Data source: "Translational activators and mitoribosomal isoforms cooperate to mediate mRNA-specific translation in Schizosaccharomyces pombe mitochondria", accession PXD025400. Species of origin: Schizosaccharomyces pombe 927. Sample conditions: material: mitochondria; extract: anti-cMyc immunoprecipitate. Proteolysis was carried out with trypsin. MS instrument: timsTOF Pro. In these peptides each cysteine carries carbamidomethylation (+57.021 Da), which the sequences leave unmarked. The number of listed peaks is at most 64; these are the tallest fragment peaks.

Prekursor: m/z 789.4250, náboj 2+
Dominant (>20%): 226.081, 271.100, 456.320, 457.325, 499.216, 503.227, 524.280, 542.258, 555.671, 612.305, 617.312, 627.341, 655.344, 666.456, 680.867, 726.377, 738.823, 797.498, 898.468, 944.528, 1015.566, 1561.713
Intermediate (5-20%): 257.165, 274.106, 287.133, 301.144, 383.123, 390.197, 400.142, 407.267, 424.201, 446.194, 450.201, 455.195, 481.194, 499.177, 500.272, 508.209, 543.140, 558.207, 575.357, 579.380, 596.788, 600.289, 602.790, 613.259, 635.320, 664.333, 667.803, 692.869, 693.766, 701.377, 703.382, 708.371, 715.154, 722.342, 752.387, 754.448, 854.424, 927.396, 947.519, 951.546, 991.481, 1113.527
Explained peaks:
m/z 456.320: y4
m/z 666.456: y6
m/z 797.498: y7
m/z 944.528: y8
m/z 1015.566: y9
First choice: ISQAYAM(+15.99)MPLPVLK [90%]
Molecular formula: C72H120N16O19S2
Precursor mass error: -0.2 ppm
Bond coverage: 5 of 13
From protein: Initiation-specific alpha-1,6-mannosyltransferase (och1, Q9UTR6)
Position in protein: 198-211
Species: Schizosaccharomyces pombe